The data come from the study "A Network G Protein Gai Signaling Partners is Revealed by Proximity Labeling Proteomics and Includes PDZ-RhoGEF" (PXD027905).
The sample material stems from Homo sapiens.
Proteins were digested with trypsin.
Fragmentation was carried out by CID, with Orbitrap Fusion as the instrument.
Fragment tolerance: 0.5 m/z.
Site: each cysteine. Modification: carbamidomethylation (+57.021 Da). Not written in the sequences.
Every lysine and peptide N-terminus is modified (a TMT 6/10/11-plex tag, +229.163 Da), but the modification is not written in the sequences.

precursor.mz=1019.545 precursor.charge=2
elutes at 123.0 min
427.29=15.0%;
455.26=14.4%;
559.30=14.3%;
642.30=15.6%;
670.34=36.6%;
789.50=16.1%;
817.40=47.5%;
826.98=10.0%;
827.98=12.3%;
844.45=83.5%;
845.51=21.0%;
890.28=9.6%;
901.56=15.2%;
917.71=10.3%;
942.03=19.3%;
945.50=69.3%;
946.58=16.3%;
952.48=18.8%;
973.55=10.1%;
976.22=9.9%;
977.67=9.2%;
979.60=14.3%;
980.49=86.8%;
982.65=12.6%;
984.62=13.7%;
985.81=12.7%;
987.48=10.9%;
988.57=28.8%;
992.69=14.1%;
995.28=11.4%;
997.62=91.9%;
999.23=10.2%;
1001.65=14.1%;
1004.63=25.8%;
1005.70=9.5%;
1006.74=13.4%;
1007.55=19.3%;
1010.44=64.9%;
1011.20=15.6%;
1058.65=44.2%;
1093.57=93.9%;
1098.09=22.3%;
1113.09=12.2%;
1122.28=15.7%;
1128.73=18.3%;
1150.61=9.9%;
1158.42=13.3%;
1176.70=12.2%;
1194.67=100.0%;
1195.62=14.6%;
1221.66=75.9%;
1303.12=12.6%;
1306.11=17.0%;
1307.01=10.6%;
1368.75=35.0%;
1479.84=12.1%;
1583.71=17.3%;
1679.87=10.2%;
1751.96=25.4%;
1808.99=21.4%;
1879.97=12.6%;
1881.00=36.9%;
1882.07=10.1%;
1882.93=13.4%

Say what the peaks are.
559.30 [y5+], 844.45 [y8+], 945.50 [y9+], 1058.65 [y10+], 1221.66 [y11+], 1368.75 [y12+], 1583.71 [y14+], 827.98 [y15++], 1751.96 [y16+], 455.26 [b3+], 670.34 [b5+], 817.40 [b6+], 980.49 [b7+], 1093.57 [b8+], 1194.67 [b9+], 1479.84 [b12+], 1679.87 [b14+], 1176.70 [b9-H2O+], 427.29 [a3+], 789.50 [a6+], 952.48 [a7+], 642.30 [a5+ or y6-H2O+], 1010.44 [parent-H2O++], 845.51 [y8+ isotope], 946.58 [y9+ isotope], 1195.62 [b9+ isotope]

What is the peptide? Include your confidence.
GPASQFYITPSTSLSPR
Confidence in the match: 99%

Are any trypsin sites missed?
No missed sites.

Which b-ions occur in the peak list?
b3, b5, b6, b7, b8, b9, b12 and b14.

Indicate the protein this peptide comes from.
YLP motif-containing protein 1 (YLPM1, P49750), residues 815 to 831.

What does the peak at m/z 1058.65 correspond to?
m/z 1058.65 = y10+; the last 10 residues (ITPSTSLSPR), charge 1+.